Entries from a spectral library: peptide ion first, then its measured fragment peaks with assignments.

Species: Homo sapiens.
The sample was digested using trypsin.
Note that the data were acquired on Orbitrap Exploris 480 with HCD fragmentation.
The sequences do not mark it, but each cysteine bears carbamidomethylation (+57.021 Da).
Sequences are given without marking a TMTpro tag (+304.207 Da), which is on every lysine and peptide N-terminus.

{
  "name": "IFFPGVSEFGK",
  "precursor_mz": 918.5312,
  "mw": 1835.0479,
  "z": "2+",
  "peakList": [[110.071,61],[120.081,85,"immonium F"],[136.076,30],[152.057,14],[175.119,20],[183.149,13],[185.092,13],[199.108,24],[201.123,17],[227.102,33],[230.170,62],[274.187,17],[296.124,16],[305.214,54,"cleaved tag"],[314.135,23],[341.145,18],[390.303,41,"a1"],[418.298,71,"b1"],[434.257,36],[451.320,49,"y1"],[508.341,58,"y2"],[547.341,29],[565.367,56,"b2"],[612.360,36],[637.384,39],[647.879,27],[655.284,17],[655.411,16,"y3"],[675.399,18],[683.397,21],[683.899,22],[684.441,18,"a3"],[712.435,33,"b3"],[744.404,86],[747.426,20],[790.426,100],[903.510,21],[1032.553,42],[1124.627,29,"y8"],[1131.620,16]]
}
Confidence: confident, 99%